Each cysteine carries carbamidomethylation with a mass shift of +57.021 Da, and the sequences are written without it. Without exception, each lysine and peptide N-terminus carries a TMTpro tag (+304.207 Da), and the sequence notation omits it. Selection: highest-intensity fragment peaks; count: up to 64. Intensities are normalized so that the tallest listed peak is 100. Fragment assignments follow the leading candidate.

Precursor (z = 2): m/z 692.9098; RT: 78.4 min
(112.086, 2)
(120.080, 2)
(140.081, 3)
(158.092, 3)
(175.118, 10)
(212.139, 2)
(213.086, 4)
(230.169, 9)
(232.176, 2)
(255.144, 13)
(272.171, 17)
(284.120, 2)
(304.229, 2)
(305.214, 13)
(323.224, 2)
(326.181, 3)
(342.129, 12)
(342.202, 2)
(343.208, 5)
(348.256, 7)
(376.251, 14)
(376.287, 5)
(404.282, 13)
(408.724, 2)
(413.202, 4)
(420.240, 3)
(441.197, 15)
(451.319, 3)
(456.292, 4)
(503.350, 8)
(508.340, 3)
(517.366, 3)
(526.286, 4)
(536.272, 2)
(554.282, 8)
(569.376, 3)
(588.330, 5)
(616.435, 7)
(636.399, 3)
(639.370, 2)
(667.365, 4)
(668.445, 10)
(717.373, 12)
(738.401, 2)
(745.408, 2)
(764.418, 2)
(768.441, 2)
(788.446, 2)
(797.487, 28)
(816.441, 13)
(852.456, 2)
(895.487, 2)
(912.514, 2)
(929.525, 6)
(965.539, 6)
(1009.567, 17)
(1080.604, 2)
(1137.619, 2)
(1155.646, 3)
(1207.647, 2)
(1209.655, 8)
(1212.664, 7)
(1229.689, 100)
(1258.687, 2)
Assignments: 175.12 [y1+] | 272.17 [y2+] | 343.21 [y3+] | 456.29 [y4+] | 569.38 [y5+] | 668.45 [y6+] | 797.49 [y7+] | 912.51 [y8+] | 1009.57 [y9+] | 376.25 [b1+] | 588.33 [b3+] | 717.37 [b4+] | 816.44 [b5+] | 929.53 [b6+] | 158.09 [y1-NH3+] | 255.14 [y2-NH3+] | 326.18 [y3-NH3+] | 895.49 [y8-NH3+] | 348.26 [a1+] | 788.45 [a5+] | 342.13 [int. PDE] | 342.20 [int. EVL] | 441.20 [int. PDEV] | 554.28 [int. PDEVL] | 667.37 [int. PDEVLL] | 112.09 [immonium R-NH3] | 305.21 [whole tag]
Best hit: APDEVLLAPR (almost certain)
Elemental formula: C56[13C]7H106N14[15N]2O18
Error: +0.3 ppm
Bond coverage: 9 of 9
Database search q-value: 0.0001
Protein: Adenosine 3'-phospho 5'-phosphosulfate transporter 1 (Slc35b2, Q91ZN5)
Organism: Mus musculus
Stretches of unproven order: none

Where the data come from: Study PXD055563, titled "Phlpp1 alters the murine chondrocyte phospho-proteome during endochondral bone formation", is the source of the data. The sample analysed here came from Mus musculus. Experimental condition: material: chondrocytes; extract: total protein (unenriched); fraction: 10. Digestion of the proteins employed trypsin. Spectrometer: Orbitrap Fusion Lumos.